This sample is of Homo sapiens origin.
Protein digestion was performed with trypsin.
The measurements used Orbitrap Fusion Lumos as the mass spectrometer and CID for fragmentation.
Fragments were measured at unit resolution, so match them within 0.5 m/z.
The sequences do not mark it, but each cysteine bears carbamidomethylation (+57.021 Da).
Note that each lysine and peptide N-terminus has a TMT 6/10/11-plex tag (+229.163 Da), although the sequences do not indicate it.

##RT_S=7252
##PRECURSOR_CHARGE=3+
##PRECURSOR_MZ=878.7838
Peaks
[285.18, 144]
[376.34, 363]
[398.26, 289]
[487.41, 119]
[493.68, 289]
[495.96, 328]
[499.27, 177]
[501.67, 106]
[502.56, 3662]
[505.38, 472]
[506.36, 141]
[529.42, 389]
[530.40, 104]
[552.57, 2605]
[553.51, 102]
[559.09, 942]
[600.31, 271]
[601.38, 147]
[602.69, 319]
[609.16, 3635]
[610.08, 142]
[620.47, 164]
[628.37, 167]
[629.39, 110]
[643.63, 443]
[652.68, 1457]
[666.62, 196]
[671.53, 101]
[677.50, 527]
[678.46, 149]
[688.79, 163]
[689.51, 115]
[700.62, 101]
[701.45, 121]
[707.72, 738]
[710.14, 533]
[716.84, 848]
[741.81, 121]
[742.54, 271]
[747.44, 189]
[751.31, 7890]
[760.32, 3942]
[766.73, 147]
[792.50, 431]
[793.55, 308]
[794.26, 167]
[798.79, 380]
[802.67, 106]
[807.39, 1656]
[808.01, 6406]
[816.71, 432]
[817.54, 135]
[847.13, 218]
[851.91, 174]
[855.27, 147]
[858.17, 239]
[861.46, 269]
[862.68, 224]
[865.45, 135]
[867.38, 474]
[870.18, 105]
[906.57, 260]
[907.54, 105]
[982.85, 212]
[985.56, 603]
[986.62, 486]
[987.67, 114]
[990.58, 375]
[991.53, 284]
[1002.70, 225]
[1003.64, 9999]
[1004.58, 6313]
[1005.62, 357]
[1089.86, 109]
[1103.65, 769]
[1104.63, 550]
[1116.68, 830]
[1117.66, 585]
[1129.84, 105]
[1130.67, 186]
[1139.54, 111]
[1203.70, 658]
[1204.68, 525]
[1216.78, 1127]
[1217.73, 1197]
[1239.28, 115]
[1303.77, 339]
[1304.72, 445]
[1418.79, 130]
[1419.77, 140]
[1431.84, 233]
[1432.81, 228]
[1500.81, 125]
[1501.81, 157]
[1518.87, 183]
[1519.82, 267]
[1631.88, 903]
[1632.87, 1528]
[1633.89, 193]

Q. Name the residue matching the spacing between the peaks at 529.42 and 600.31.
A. The match is alanine (A): gap 70.89, residue mass 71.04.

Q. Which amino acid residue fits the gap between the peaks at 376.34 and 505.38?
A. Here the gap is 129.04, a match for glutamate (E) with its residue mass of 129.04.

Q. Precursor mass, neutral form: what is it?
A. That works out to 2633.330 Da: (m/z − 1.00728) × 3.

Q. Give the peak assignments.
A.
y_1 +K: 376.34
y_2 +E: 505.38
y_4 +GD: 677.50
y_5 +D: 792.50
y_6 +N: 906.57
y_7 +P: 1003.64
y_7^2: 502.56
y_8 +L: 1116.68
y_8^2: 559.09
y_9 +S: 1203.70
y_11 +SQ: 1418.79
y_11^2: 710.14
b_3 +EGI: 529.42
b_4 +A: 600.31
b_7 +M(+15.99)DQ: 990.58
b_8 +L: 1103.65
b_8^2: 552.57
b_9 +L: 1216.78
b_9^2: 609.16
b_10 +S: 1303.77
b_10^2: 652.68
b_11 +Q: 1431.84
b_11^2: 716.84
b_12 +S: 1518.87
b_12^2: 760.32
b_13 +L: 1631.88
b_13^2: 816.71
y_7-H2O: 985.56
b_2-H2O: 398.26
b_10-H2O^2: 643.63
b_12-H2O^2: 751.31
b_13-H2O^2: 807.39
y_2 13C: 506.36
b_3 13C: 530.40
y_4 13C: 678.46
y_6 13C: 907.54
b_7 13C: 991.53
y_7 13C: 1004.58
b_8 13C: 1104.63
y_8 13C: 1117.66
y_9 13C: 1204.68
y_11 13C: 1419.77
b_11 13C: 1432.81

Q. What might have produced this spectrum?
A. EGIAM(+15.99)DQLLSQSLPNDGDEK (confidence 99%)